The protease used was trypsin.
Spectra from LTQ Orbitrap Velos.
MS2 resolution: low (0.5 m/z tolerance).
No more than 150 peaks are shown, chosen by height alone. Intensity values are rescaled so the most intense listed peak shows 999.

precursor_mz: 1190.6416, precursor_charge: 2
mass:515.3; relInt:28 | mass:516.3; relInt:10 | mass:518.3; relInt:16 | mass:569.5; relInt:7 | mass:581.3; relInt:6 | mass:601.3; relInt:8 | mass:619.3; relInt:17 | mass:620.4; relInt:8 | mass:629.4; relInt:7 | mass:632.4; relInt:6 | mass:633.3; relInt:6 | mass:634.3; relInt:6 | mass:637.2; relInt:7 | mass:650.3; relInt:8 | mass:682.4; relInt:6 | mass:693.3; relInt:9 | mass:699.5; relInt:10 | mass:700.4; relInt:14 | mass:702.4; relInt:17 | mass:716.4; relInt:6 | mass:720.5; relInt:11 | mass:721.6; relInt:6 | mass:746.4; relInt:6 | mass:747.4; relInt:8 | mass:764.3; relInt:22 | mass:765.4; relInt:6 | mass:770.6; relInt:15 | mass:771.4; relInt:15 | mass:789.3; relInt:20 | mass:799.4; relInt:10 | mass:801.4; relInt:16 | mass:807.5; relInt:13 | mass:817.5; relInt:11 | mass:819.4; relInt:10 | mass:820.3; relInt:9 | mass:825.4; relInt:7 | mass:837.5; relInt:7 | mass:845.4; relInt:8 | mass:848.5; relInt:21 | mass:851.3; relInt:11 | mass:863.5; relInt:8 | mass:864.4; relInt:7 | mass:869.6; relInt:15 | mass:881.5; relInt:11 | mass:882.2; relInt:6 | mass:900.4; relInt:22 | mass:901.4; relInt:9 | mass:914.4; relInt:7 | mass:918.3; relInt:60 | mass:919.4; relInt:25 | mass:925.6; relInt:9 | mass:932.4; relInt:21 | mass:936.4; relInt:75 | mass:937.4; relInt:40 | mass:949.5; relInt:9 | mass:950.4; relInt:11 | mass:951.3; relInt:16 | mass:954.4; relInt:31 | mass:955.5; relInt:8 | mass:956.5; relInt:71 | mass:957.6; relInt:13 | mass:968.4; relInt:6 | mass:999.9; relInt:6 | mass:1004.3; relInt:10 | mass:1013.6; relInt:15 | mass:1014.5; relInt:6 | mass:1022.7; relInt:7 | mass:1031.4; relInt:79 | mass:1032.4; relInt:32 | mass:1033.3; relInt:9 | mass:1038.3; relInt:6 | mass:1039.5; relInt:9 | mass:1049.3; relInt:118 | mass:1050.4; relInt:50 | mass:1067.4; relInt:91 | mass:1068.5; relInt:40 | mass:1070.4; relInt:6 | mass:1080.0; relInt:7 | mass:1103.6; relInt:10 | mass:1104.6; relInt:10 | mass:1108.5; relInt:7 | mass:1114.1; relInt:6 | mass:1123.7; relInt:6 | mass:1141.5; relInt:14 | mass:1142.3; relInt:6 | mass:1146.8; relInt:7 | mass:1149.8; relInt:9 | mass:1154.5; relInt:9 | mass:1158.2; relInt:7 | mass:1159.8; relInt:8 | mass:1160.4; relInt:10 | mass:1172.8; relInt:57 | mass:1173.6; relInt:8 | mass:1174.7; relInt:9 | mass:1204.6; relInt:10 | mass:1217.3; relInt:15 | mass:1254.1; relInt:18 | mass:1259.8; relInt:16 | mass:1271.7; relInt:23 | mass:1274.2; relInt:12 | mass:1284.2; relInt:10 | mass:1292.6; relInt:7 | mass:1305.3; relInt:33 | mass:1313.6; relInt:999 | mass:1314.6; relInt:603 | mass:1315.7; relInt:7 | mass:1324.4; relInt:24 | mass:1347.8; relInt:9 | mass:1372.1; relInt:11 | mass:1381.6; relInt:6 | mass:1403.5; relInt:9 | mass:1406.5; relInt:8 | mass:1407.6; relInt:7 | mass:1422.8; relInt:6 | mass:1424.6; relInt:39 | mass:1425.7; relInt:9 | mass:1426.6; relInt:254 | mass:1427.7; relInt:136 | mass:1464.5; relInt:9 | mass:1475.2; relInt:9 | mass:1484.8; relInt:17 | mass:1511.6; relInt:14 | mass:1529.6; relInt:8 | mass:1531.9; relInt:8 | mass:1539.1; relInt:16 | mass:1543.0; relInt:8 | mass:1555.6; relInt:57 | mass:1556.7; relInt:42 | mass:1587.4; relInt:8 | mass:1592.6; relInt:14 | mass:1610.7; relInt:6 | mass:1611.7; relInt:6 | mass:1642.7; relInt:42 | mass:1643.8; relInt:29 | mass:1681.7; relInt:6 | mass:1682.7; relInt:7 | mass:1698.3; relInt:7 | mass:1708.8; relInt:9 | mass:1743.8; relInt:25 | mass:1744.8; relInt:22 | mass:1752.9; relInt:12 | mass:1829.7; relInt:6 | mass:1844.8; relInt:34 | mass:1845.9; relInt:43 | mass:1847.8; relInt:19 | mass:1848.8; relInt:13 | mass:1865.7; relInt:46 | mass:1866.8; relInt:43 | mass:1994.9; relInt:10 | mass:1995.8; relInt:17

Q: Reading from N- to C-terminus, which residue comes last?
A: Lysine, written K.

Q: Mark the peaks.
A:
| m/z | ion |
|---|---|
| 515.3 | y5 |
| 516.3 | y5 isotope |
| 936.4 | b9-H2O |
| 937.4 | b9-H2O isotope |
| 954.4 | b9 |
| 955.5 | b9 isotope |
| 956.5 | y10 |
| 957.6 | y10 isotope |
| 1049.3 | b10-H2O |
| 1050.4 | b10-H2O isotope |
| 1067.4 | b10 |
| 1068.5 | b10 isotope |
| 1313.6 | y13 |
| 1314.6 | y13 isotope |
| 1424.6 | b13 |
| 1425.7 | b13 isotope |
| 1426.6 | y14 |
| 1427.7 | y14 isotope |
| 1555.6 | y15 |
| 1556.7 | y15 isotope |
| 1642.7 | y16 |
| 1643.8 | y16 isotope |
| 1743.8 | y17 |
| 1744.8 | y17 isotope |
| 1844.8 | y18 |
| 1845.9 | y18 isotope |
| 1865.7 | b18 |
| 1866.8 | b18 isotope |

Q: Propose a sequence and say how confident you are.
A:
1. SVVSYTTSEIPLFSVAAIEAAPK, 0.99

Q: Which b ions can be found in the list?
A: b9, b10, b13 and b18.

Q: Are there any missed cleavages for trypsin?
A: No, none.

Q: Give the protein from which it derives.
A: ATP synthase subunit gamma (BEMITA_LOCUS2907, A0A9P0A374), residues 184 to 206.

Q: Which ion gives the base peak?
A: It is y13 at m/z 1313.6: the last 13 residues (PLFSVAAIEAAPK), charge 1+.